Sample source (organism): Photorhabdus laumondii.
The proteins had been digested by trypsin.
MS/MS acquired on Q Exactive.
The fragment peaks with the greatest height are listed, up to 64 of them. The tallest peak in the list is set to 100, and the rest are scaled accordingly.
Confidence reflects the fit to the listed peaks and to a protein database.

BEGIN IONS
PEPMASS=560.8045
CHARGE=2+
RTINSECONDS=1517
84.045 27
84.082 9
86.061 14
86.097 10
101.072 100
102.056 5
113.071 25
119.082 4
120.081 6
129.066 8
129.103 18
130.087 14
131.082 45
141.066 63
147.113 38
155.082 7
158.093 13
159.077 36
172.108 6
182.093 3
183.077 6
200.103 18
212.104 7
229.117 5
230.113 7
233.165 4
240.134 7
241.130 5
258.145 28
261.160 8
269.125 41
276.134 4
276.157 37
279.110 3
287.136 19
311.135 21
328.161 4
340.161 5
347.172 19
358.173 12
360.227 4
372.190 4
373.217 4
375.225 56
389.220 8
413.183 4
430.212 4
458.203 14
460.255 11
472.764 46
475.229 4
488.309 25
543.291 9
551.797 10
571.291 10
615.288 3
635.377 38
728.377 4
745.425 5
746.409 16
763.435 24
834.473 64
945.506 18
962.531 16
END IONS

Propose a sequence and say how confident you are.
  GTQAQFIVEK | 0.99

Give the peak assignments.
mz,ion
147.113,y1
276.157,y2
375.225,y3
488.309,y4
635.377,y5
763.435,y6
834.473,y7
962.531,y8
159.077,b2
287.136,b3
358.173,b4
129.103,y1-H2O
130.087,y1-NH3
258.145,y2-H2O
745.425,y6-H2O
373.217,y6-H2O++
945.506,y8-NH3
472.764,y8-H2O++
141.066,b2-H2O
269.125,b3-H2O
340.161,b4-H2O
615.288,b6-H2O
728.377,b7-H2O
131.082,a2
551.797,prec-H2O++
172.108,QA-CO internal
200.103,QA internal
212.104,TQ-H2O internal
229.117,VE internal
230.113,TQ internal
233.165,FI-CO internal
261.160,FI internal
276.134,QF internal
328.161,QAQ internal
347.172,AQF internal
360.227,FIV internal
389.220,QFI internal
460.255,AQFI internal
475.229,QAQF internal
84.045,imm. E-H2O
84.082,imm. K-NH3
86.097,imm. L/I
101.072,imm. Q
102.056,imm. E
120.081,imm. F

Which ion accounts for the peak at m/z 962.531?
m/z: 962.531 | Ion: y8 | Description: the last 8 residues (QAQFIVEK), charge 1+

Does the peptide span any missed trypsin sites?
No site was missed.